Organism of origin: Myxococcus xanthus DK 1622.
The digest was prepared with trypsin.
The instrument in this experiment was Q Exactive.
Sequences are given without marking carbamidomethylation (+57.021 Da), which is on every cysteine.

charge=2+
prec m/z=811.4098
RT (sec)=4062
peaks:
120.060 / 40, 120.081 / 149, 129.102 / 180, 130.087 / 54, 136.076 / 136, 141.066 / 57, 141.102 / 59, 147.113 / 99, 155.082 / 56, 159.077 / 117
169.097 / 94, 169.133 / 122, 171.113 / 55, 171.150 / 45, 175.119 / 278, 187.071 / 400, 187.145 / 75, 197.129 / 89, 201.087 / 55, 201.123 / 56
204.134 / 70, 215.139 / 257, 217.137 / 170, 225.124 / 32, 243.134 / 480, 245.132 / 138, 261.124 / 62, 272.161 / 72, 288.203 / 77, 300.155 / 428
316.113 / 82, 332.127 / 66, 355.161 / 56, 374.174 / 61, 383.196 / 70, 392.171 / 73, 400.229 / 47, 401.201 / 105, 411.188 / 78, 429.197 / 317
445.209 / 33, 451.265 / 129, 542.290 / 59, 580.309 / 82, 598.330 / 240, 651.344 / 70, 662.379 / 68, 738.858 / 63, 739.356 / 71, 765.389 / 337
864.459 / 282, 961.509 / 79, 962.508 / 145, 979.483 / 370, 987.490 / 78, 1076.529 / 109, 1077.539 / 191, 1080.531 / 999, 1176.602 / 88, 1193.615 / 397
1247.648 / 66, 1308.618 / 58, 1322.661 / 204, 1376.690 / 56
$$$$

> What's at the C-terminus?
Arginine, symbol R.

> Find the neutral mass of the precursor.
Using (m/z − 1.00728) × 2, the mass is 1620.805 Da.

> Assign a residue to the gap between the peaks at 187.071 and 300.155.
Difference 113.084, in line with leucine or isoleucine (L/I) (residue mass 113.084).

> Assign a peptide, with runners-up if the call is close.
GELEITDVNAEYLR
Chance of being right: 99%

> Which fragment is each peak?
- 136.076: Imm-Y
- 159.077: a2
- 175.119: y1
- 187.071: b2
- 187.145: IT-CO internal
- 197.129: IT-H2O internal
- 201.087: AE internal
- 215.139: IT internal
- 225.124: EL-H2O internal
- 243.134: EL internal
- 272.161: a3
- 288.203: y2
- 300.155: b3
- 401.201: a4
- 411.188: b4-H2O
- 429.197: b4
- 451.265: y3
- 580.309: y4
- 651.344: y5
- 765.389: y6
- 864.459: y7
- 979.483: y8
- 1080.531: y9
- 1193.615: y10
- 1322.661: y11

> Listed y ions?
y1, y2, y3, y4, y5, y6, y7, y8, y9, y10 and y11.

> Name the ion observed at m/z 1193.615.
The signal at m/z 1193.615 is annotated y10: the last 10 residues (ITDVNAEYLR), charge 1+.